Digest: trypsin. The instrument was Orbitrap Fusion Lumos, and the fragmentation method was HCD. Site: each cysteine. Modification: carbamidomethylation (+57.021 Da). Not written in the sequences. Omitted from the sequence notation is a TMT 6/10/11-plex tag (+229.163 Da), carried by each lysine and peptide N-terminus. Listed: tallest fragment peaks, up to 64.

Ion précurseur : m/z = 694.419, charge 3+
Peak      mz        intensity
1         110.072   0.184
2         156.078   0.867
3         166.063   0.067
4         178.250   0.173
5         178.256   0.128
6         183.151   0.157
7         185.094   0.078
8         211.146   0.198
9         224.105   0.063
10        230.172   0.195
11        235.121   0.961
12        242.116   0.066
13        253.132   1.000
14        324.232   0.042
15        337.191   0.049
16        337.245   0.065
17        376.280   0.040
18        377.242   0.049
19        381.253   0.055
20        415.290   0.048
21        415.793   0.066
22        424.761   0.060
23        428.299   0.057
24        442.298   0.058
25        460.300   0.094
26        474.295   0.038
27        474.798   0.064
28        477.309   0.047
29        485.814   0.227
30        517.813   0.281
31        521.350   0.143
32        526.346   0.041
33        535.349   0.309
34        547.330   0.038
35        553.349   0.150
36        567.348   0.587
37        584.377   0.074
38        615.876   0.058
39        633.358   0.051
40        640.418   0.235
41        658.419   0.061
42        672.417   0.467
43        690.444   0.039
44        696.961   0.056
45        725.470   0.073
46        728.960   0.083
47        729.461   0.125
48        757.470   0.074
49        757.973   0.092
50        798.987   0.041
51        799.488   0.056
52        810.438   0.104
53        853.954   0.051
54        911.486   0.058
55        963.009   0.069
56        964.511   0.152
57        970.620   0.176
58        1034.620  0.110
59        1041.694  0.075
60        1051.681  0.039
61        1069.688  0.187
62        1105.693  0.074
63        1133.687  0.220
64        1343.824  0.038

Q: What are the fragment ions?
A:
* 156.078 = y1 +H
* 253.132 = y2 +P
* 424.761 = b3++ +KNM[+15.9949]
* 474.295 = b4++ +V
* 1034.620 = b5 +S
* 517.813 = b5++
* 1133.687 = b6 +V
* 567.348 = b6++
* 615.876 = b7++ +P
* 1343.824 = b8 +L
* 672.417 = b8++
* 728.960 = b9++ +I
* 757.470 = b10++ +G
* 235.121 = y2-H2O
* 970.620 = b5-CH4SO
* 1069.688 = b6-CH4SO
* 798.987 = b11-H2O++
* 799.488 = b11-NH3++
* 1105.693 = a6
* 183.151 = int. PL-CO
* 211.146 = int. PL
* 324.232 = int. PLI
* 381.253 = int. PLIG
* 110.072 = Imm-H
* 230.172 = intact tag
* 729.461 = b9++ 13C
* 757.973 = b10++ 13C

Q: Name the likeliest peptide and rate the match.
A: KNM[+15.9949]VSVPLIGTTIPH
Confidence: almost certain

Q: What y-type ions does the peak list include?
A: y1 and y2.

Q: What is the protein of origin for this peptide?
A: Small ribosomal subunit protein uS5 (rpsE, B8G1Y3), residues 69 to 83.